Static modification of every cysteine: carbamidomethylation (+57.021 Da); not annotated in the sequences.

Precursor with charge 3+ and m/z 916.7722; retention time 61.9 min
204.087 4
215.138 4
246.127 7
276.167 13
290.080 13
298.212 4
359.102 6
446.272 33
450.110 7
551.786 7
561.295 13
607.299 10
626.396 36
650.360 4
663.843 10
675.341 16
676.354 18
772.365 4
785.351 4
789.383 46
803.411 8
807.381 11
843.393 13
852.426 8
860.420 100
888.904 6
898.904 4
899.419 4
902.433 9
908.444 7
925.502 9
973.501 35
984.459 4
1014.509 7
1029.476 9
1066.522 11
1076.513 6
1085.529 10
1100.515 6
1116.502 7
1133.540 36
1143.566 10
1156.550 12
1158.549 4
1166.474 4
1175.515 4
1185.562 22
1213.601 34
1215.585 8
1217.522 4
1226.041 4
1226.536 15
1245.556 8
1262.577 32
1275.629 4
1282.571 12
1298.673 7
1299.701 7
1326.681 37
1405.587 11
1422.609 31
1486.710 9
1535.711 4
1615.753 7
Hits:
1. LALTARPSDCQLCECIANNDGLTR: good
Modified residues: only the fixed ones
Formula: C110H186N36O40S3
Theoretical neutral mass: 2747.2789 Da
Error: +5.8 ppm
Share of listed intensity explained: 71%
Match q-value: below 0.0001
Stretches of unproven order: L1-A2, A5-R6, P7-D9, G21-L22, T23-R24
Ion assignments: 276.167 (y2 +TR), 446.272 (y4 +GL), 561.295 (y5 +D), 675.341 (y6 +N), 789.383 (y7 +N), 860.420 (y8 +A), 973.501 (y9 +I), 1133.540 (y10 +C), 1262.577 (y11 +E), 1422.609 (y12 +C), 1175.515 (y20++), 1226.041 (y21++ +T), 1282.571 (y22++ +L), 298.212 (b3 +LAL), 626.396 (b6 +TAR), 925.502 (b9 +PSD), 1085.529 (b10 +C), 1213.601 (b11 +Q), 607.299 (b11++), 1326.681 (b12 +L), 663.843 (b12++), 1486.710 (b13 +C), 1615.753 (b14 +E), 843.393 (y8-NH3), 1116.502 (y10-NH3), 1245.556 (y11-NH3), 1405.587 (y12-NH3), 1217.522 (y21-NH3++), 215.138 (int(LT)), 290.080 (int(CE)), 450.110 (int(CEC))

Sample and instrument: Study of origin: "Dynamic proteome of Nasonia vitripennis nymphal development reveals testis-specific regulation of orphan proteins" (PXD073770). The sample derives from Nasonia vitripennis. Digestion enzyme: trypsin. Instrument used: Q Exactive HF.